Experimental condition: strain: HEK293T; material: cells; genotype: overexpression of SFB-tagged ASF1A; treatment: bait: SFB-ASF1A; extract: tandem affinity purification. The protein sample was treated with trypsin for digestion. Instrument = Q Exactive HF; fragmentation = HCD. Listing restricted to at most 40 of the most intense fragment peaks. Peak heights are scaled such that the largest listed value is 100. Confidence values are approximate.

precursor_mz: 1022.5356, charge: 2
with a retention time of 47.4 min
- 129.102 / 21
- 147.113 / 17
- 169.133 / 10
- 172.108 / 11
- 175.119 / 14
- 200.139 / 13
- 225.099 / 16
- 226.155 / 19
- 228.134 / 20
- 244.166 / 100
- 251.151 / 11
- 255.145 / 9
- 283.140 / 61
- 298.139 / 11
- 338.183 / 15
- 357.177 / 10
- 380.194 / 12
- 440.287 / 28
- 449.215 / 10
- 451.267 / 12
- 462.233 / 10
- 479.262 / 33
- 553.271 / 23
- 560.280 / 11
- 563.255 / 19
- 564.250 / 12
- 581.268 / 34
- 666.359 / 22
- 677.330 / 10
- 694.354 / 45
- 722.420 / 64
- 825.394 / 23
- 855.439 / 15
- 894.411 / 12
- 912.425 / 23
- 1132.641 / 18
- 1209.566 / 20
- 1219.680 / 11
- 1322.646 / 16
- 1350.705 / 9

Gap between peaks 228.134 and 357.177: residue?
For a gap of 129.043, the match is glutamate (E), with residue mass 129.043.

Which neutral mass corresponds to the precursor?
2043.057 Da, from (m/z − 1.00728) × 2.

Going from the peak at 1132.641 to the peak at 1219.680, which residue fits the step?
A difference of 87.039 is observed; it matches serine (S), residue mass 87.032.

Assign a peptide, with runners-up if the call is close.
NLESHLMSPAEIPGQPVPK (prob. 99%)

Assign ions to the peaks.
  129.102 y1-H2O
  147.113 y1
  200.139 a2
  225.099 internal SH
  226.155 y2-H2O
  228.134 b2
  244.166 y2
  251.151 internal HL
  283.140 internal PGQ
  298.139 internal PAE
  338.183 internal SHL
  357.177 b3
  380.194 internal PGQP
  440.287 y4
  479.262 internal PGQPV
  553.271 a5
  563.255 b5-H2O
  581.268 b5
  666.359 a6
  677.330 b6-NH3
  694.354 b6
  722.420 y7
  825.394 b7
  894.411 b8-H2O
  912.425 b8
  1132.641 y11
  1209.566 b11
  1219.680 y12
  1322.646 b12
  1350.705 y13

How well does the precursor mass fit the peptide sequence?
The calculated m/z comes out at 1022.5302, for an error of +5.2 ppm.